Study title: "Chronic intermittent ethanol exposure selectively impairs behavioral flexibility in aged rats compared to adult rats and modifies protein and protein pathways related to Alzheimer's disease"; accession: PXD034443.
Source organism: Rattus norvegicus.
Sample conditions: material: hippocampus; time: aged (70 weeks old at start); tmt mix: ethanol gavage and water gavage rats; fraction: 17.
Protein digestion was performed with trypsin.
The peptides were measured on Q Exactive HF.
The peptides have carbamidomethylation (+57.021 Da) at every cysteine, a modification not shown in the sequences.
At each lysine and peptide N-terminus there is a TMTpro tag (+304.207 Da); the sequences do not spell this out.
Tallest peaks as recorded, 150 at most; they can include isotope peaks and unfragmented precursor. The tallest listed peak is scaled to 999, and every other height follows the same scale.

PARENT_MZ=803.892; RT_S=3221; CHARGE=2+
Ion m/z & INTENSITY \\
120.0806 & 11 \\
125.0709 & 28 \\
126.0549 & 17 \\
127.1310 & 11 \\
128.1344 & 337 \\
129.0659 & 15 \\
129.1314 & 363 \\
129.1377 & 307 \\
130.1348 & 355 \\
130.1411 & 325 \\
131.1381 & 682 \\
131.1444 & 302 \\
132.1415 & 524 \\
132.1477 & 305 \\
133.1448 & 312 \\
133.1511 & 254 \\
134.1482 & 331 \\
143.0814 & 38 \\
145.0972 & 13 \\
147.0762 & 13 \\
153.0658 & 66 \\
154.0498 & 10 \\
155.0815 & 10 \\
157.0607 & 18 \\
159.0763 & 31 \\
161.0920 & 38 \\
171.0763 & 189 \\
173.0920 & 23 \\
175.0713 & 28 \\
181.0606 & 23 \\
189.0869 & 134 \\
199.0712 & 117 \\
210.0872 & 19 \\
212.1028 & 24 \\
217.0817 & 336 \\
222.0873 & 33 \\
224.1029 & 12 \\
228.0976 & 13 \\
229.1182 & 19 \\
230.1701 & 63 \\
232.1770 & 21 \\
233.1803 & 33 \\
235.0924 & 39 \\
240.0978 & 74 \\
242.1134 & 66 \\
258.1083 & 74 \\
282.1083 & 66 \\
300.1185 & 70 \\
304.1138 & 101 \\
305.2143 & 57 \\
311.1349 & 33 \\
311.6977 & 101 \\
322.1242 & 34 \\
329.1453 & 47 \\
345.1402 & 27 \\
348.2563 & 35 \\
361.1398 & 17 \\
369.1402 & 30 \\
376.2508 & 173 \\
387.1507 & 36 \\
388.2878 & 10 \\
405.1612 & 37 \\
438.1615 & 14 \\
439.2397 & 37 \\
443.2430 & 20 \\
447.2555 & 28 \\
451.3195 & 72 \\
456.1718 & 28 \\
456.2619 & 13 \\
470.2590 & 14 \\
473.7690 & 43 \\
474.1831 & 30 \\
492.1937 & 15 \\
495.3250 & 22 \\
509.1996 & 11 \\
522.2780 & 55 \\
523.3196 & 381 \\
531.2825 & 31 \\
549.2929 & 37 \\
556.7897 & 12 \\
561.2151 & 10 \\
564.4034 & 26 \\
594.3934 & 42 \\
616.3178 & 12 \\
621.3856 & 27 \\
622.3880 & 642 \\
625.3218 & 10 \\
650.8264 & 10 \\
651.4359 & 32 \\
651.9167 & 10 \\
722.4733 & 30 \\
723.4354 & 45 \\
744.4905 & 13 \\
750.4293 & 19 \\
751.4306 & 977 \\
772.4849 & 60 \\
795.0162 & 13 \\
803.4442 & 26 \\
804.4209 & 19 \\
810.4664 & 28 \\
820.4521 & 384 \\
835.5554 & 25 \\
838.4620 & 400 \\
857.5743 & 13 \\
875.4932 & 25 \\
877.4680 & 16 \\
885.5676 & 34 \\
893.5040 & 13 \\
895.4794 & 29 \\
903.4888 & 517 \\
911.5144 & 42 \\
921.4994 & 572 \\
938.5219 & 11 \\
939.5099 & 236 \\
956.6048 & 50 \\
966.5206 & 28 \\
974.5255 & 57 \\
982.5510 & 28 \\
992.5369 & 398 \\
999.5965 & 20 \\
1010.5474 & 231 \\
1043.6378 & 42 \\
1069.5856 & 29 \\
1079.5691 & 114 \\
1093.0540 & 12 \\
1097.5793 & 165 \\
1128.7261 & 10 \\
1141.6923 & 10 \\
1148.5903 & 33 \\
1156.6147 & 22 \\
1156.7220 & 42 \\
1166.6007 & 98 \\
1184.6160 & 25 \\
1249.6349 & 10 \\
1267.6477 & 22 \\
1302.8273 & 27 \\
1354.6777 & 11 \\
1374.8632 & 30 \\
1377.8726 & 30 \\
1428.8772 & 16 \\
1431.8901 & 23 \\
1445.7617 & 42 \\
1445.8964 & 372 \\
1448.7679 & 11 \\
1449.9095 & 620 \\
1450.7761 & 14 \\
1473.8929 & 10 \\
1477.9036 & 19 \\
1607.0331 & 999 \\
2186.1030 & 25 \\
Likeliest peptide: AFVESTASSTSES - very strong
Theoretical neutral mass: 1605.7695 Da | Bond coverage: 11 of 12 | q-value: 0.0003 | Species: Rattus norvegicus | Precursor neutral mass: 1605.769 Da | Order not fixed by the main ion series: E12-S13
Marked peaks:
235.0924	y2
322.1242	y3
376.2508	b1
523.3196	b2
622.3880	b3
751.4306	b4
838.4620	b5
939.5099	b6
1010.5474	b7
1097.5793	b8
1184.6160	b9
217.0817	y2-H2O
304.1138	y3-H2O
405.1612	y4-H2O
492.1937	y5-H2O
820.4521	b5-H2O
921.4994	b6-H2O
992.5369	b7-H2O
1079.5691	b8-H2O
1166.6007	b9-H2O
1267.6477	b10-H2O
1354.6777	b11-H2O
348.2563	a1
495.3250	a2
594.3934	a3
723.4354	a4
810.4664	a5
911.5144	a6
982.5510	a7
1069.5856	a8
1156.6147	a9
145.0972	int TA-CO
147.0762	int SS-CO
155.0815	int TA-H2O
157.0607	int SS-H2O
159.0763	int AS
161.0920	int ST-CO
171.0763	int ST-H2O
173.0920	int TA
175.0713	int SS
189.0869	int ST
229.1182	int VE
120.0806	imm(F)
305.2143	cleaved tag
127.1310	reporter ion
128.1344	reporter ion
129.1314	reporter ion
129.1377	reporter ion
130.1348	reporter ion
130.1411	reporter ion
131.1381	reporter ion
131.1444	reporter ion
132.1415	reporter ion
132.1477	reporter ion
133.1448	reporter ion
133.1511	reporter ion
134.1482	reporter ion